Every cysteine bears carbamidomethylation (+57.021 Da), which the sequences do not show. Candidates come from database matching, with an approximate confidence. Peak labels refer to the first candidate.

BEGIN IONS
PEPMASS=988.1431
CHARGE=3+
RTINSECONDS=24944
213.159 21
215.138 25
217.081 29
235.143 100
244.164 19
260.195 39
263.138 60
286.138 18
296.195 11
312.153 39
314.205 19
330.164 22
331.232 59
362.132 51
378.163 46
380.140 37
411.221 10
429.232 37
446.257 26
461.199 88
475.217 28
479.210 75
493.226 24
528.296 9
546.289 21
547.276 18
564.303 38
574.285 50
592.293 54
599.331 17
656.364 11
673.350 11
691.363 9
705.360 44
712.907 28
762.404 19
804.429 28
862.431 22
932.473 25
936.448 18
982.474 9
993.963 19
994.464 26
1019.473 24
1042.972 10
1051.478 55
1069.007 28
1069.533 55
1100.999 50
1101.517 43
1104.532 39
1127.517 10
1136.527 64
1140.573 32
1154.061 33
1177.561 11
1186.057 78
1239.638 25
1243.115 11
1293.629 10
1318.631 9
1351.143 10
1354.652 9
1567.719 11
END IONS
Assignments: 213.16 -> int(IV), 215.14 -> int(TI), 217.08 -> int(DT), 235.14 -> a2, 260.20 -> y2, 263.14 -> b2, 286.14 -> int(AVD), 312.15 -> int(DTI-H2O), 314.21 -> y3-NH3, 330.16 -> int(DTI), 331.23 -> y3, 362.13 -> int(YDT-H2O), 378.16 -> b3, 380.14 -> int(YDT), 429.23 -> y4-NH3, 446.26 -> y4, 461.20 -> b4-H2O, 479.21 -> b4, 493.23 -> int(YDTI), 528.30 -> y5-NH3, 564.30 -> a5, 574.29 -> b5-H2O, 592.29 -> b5, 673.35 -> b6-H2O, 691.36 -> b6, 705.36 -> y6, 762.40 -> b7, 804.43 -> y7, 932.47 -> y8, 936.45 -> y16(2+), 982.47 -> precursor-NH3(3+), 993.96 -> y17(2+), 994.46 -> y17(2+) M+1, 1019.47 -> y18-CH4SO(2+), 1042.97 -> y18-NH3(2+), 1051.48 -> y18(2+), 1069.01 -> y19-CH4SO(2+), 1069.53 -> y9, 1101.00 -> y19(2+), 1104.53 -> y20-CH4SO(2+), 1127.52 -> y20-H2O(2+), 1136.53 -> y20(2+), 1140.57 -> y10, 1154.06 -> y21-CH4SO(2+), 1177.56 -> y21-NH3(2+), 1186.06 -> y21(2+), 1239.64 -> y11, 1354.65 -> y12
Best hit: VYDTIVAVDDQLM(ox)EDVAHQVCVDALK, 99%
Matched intensity: 86% | Bonds covered: 19 of 25 | Order taken from the database: V1-Y2, Q11-E14, C21-V22, L25-K26

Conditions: The analysed material came from Trichoplax sp. H2. Conditions of this sample: material: whole animals. The protein sample was treated with trypsin for digestion. Acquisition: HCD on Q Exactive.